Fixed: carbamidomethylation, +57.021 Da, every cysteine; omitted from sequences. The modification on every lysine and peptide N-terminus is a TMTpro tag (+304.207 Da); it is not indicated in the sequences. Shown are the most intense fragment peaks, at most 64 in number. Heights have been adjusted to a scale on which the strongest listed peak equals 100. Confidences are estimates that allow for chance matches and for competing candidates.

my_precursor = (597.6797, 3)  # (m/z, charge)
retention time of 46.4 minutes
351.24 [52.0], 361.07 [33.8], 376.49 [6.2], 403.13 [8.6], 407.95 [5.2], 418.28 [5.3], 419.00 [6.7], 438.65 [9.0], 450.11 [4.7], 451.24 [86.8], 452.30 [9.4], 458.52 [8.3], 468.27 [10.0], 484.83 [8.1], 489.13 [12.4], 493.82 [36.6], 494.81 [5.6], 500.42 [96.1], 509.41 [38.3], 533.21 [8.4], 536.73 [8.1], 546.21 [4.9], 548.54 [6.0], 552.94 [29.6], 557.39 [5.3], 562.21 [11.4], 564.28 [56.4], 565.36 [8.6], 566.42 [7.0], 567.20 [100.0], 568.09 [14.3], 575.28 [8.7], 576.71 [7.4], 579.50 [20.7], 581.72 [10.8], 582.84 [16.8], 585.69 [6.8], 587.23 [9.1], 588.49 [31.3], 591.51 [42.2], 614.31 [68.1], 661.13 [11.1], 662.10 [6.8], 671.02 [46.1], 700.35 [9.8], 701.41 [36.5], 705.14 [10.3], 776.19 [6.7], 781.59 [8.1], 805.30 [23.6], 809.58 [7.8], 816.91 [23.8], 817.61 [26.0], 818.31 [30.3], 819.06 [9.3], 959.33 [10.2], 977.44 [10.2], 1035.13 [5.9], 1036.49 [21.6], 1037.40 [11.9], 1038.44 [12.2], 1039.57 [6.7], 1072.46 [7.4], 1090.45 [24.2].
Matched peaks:
m/z 451.24: y(1)+
m/z 564.28: y(2)+
m/z 701.41: y(3)+
m/z 351.24: y(3)++
m/z 458.52: y(5)++
m/z 493.82: y(6)++
m/z 562.21: b(3)+
m/z 805.30: b(5)+
m/z 403.13: b(5)++
m/z 438.65: b(6)++
m/z 977.44: b(7)+
m/z 489.13: b(7)++
m/z 1090.45: b(8)+
m/z 614.31: b(9)++
m/z 671.02: b(10)++
m/z 484.83: y(6)-H2O++
m/z 1072.46: b(8)-H2O+
m/z 536.73: b(8)-H2O++
m/z 591.51: prec-H2O+++
m/z 452.30: y(1)+ isotope
m/z 565.36: y(2)+ isotope
Proposed peptide: AGEQDATIHLK [very strong, 99%]
PTMs: only the fixed ones
Molecular formula: C66[13C]14H133N17[15N]4O24
Monoisotopic mass: 1790.0183 Da
Precursor error: -0.6 ppm
Share of listed intensity explained: 44%
Protein: Neural cell adhesion molecule 1 (NCAM1, P13591)
Protein positions: 293-303
Organism: Homo sapiens
Neutral mass: 1790.017 Da

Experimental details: The sample comes from Homo sapiens. The digest was prepared with trypsin. Spectra from Orbitrap Fusion Lumos, fragmentation method CID. Fragments were measured at unit resolution, so match them within 0.5 m/z.